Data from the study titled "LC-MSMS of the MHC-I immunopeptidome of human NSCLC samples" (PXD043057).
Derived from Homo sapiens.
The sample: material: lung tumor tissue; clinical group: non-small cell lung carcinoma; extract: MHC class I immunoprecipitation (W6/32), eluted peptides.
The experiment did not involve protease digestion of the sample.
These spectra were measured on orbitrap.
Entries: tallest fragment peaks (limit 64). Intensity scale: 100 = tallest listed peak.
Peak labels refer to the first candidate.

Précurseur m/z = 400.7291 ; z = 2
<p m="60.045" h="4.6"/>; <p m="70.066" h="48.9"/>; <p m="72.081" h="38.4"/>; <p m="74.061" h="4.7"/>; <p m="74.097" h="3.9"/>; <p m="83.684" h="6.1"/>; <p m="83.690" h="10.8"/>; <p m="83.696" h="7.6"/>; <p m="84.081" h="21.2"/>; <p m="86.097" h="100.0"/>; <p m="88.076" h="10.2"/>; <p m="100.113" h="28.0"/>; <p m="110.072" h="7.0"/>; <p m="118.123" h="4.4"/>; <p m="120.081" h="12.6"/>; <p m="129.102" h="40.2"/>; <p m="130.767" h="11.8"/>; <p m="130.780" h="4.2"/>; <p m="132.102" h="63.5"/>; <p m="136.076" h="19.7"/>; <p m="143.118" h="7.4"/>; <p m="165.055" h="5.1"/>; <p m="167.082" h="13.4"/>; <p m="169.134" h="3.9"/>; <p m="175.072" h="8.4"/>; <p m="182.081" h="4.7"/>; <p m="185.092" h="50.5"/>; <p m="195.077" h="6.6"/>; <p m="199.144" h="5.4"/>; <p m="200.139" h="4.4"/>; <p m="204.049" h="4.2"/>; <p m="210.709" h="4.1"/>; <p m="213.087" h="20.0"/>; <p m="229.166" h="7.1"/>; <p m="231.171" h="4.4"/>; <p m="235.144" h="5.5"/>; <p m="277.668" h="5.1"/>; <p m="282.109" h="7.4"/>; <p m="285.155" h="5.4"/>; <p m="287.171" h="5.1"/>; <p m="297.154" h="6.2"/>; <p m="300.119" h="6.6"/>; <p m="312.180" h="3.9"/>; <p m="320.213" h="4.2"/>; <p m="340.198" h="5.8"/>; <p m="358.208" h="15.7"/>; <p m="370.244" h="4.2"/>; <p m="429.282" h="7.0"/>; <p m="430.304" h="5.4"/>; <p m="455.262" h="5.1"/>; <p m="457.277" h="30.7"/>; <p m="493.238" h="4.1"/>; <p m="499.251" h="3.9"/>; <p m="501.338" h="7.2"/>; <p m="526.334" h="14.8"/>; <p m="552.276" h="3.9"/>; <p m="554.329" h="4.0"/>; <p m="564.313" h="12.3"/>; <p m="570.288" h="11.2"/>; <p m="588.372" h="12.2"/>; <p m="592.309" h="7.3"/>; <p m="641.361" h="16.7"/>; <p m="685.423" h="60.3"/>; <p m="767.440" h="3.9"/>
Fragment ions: 132.102: y1 +L; 231.171: y2 +V; 430.304: y4 +KA; 501.338: y5 +A; 588.372: y6 +S; 685.423: y7 +P; 213.087: b2 +DP; 300.119: b3 +S; 499.251: b5 +AK; 570.288: b6 +A; 195.077: b2-H2O; 282.109: b3-H2O; 552.276: b6-H2O; 185.092: a2; 200.139: internal AK; 287.171: internal SAK; 358.208: internal SAKA; 370.244: internal AKAV; 455.262: internal PSAKA; 554.329: internal PSAKAV; 60.045: immonium S; 70.066: immonium P; 72.081: immonium V; 84.081: immonium K-NH3; 86.097: immonium L/I
Assignment: DPSAKAVL
Assignment confidence: almost certain
Modifications: none
Calculated mass: 799.4440 Da
Precursor mass error: -0.4 ppm
Bond coverage: 7 of 7
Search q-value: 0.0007
Order not fixed by the main ion series: none